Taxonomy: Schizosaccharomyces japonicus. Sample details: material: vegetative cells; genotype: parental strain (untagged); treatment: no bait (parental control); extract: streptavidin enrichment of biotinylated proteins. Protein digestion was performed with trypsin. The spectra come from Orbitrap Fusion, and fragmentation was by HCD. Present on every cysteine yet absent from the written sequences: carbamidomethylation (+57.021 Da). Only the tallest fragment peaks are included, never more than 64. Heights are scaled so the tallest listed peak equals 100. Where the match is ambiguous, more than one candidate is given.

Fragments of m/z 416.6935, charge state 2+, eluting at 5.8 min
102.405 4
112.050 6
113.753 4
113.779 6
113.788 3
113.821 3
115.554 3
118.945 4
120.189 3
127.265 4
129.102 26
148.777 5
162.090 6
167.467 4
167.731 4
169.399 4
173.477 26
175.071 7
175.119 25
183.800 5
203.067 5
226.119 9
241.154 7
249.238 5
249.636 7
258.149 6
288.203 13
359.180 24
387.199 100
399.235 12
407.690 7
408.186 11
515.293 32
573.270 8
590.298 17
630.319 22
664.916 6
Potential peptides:
- DSDKPDR - 98%
Mods: none
Share of listed intensity explained: 53%
Backbone bonds with an ion: 5 of 6
Precursor neutral mass: 831.372 Da
Annotated peaks: 175.07 -> a2, 175.12 -> y1, 203.07 -> b2, 249.64 -> y4-NH3²⁺, 258.15 -> y4²⁺, 359.18 -> y6²⁺, 387.20 -> y3, 407.69 -> precursor-H2O²⁺, 515.29 -> y4, 630.32 -> y5